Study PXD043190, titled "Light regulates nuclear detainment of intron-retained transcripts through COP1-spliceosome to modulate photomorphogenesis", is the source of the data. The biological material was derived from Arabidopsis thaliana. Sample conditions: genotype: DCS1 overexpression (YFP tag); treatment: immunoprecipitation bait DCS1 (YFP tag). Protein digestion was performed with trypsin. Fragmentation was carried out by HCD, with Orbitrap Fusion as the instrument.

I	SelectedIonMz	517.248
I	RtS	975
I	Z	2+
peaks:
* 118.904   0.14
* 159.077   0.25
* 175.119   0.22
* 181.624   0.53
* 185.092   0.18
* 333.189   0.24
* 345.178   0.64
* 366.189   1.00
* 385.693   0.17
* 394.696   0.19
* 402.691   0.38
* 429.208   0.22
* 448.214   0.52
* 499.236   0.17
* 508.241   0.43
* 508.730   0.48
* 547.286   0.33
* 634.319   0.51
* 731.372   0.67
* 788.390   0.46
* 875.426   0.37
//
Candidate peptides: {"ASSGPSVDSAR": "secure"}
Mods: none | Bonds covered: 8 of 10 | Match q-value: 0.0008 | Neutral mass: 1032.481 Da | Residues whose order the peaks leave open: A1-S2, S9-A10
Peak identities:
159.08,b_2
175.12,y_1
185.09,internal PS
333.19,y_3
366.19,y_7^2+
385.69,y_8-H2O^2+
394.70,y_8^2+
429.21,y_9-H2O^2+
448.21,y_4
508.24,p-H2O^2+
508.73,p-NH3^2+
547.29,y_5
634.32,y_6
731.37,y_7
788.39,y_8
875.43,y_9